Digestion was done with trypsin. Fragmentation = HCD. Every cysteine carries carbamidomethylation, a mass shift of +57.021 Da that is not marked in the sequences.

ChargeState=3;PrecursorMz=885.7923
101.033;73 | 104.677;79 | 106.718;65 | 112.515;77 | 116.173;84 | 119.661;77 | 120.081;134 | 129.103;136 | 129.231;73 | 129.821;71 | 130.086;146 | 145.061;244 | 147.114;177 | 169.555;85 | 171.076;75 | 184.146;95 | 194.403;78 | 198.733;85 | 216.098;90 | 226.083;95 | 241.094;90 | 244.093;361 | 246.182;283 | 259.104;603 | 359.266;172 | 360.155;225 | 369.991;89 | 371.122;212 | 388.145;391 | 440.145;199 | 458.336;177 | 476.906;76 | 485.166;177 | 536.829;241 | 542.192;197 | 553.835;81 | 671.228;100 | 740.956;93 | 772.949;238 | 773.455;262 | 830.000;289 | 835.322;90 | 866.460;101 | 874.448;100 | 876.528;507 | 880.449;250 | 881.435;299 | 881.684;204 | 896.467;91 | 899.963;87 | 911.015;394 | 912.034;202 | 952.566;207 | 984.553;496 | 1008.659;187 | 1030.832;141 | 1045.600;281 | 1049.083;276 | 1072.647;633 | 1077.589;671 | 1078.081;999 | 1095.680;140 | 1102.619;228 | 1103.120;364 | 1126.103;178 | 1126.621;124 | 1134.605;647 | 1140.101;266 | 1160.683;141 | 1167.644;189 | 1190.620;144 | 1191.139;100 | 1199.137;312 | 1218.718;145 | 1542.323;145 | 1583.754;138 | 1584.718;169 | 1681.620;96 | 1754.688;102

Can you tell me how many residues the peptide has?
The peptide has 24 residues.

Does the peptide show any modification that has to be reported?
Yes, this peptide carries oxidation on M19.

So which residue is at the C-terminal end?
Lysine (K)

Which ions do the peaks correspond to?
147.114  y_1+
246.182  y_2+
359.266  y_3+
458.336  y_4+
876.528  y_8+
1072.647  y_10+
536.829  y_10++
772.949  y_14++
911.015  y_16++
984.553  y_17++
1049.083  y_18++
1077.589  y_19++
1134.605  y_20++
1199.137  y_21++
145.061  b_2+
259.104  b_3+
388.145  b_4+
835.322  b_8+
129.103  y_1-H2O+
130.086  y_1-NH3+
1095.680  y_11-CH4SO+
1126.103  y_20-NH3++
1190.620  y_21-NH3++
241.094  b_3-H2O+
371.122  b_4-NH3+
485.166  b_5-NH3+
542.192  b_6-NH3+
671.228  b_7-NH3+
360.155  a_4+
216.098  NE-CO internal
226.083  NE-H2O internal
244.093  NE internal
120.081  immonium F
773.455  y_14++ isotope

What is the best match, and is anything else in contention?
SGNENGEFYLRQTSPVSAM(+15.99)LVLVK
P(correct): 90%

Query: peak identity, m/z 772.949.
The peak at m/z 772.949 is y_14++: the last 14 residues (RQTSPVSAMLVLVK), charge 2+.

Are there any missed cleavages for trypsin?
1 missed, following R11.